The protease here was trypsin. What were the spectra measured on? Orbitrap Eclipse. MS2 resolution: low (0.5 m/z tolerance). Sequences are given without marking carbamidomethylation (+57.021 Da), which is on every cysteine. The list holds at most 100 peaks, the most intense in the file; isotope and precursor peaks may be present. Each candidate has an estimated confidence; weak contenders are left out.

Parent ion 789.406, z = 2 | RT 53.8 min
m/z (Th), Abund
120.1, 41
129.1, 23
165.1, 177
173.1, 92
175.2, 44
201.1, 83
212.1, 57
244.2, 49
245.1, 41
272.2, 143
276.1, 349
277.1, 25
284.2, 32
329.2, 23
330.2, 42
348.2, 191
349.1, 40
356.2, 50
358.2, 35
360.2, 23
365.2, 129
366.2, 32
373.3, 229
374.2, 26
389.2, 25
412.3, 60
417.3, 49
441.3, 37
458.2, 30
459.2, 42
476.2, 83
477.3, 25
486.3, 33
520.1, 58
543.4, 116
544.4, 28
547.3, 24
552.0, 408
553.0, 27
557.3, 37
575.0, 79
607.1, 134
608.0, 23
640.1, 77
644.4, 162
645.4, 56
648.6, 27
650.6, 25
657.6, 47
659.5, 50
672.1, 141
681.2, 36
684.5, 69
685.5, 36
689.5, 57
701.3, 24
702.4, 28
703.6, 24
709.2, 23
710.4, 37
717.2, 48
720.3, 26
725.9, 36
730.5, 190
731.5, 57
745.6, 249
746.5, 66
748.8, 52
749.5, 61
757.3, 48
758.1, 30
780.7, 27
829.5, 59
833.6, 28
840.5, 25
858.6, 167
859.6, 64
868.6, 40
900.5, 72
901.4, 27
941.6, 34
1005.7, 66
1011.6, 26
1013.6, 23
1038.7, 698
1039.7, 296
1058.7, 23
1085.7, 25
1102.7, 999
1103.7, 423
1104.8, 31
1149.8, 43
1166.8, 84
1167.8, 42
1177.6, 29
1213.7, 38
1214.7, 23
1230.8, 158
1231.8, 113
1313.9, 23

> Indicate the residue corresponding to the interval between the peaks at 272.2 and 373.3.
The distance between the peaks is 101.1, which fits the residue mass of threonine (T), 101.0.

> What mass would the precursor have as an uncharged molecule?
1576.797 Da = 2 × (m/z − 1.00728).

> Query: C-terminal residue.
It is arginine (R).

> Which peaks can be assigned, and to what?
y(1) = 175.2, y(2) = 272.2, y(3) = 373.3, y(4) = 486.3, y(5) = 543.4, y(6) = 644.4, y(7) = 745.6, y(8) = 858.6, y(9) = 1005.7, y(10) = 1102.7, y(10)(2+) = 552.0, y(11) = 1230.8, b(2) = 201.1, b(3) = 348.2, b(4) = 476.2, b(6) = 720.3, b(7) = 833.6, y(10)-NH3 = 1085.7, y(11)-NH3 = 1213.7, y(11)-H2O(2+) = 607.1, b(3)-H2O = 330.2, b(4)-H2O = 458.2, b(4)-NH3 = 459.2, b(6)-H2O = 702.4, a(2) = 173.1, y(3)+i = 374.2, b(4)+i = 477.3, y(5)+i = 544.4, y(6)+i = 645.4, y(7)+i = 746.5, y(8)+i = 859.6, y(10)+i = 1103.7, y(11)-NH3+i = 1214.7, y(11)+i = 1231.8

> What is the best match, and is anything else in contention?
SLM(+15.99)QPM(+15.99)LTTGITPR 0.99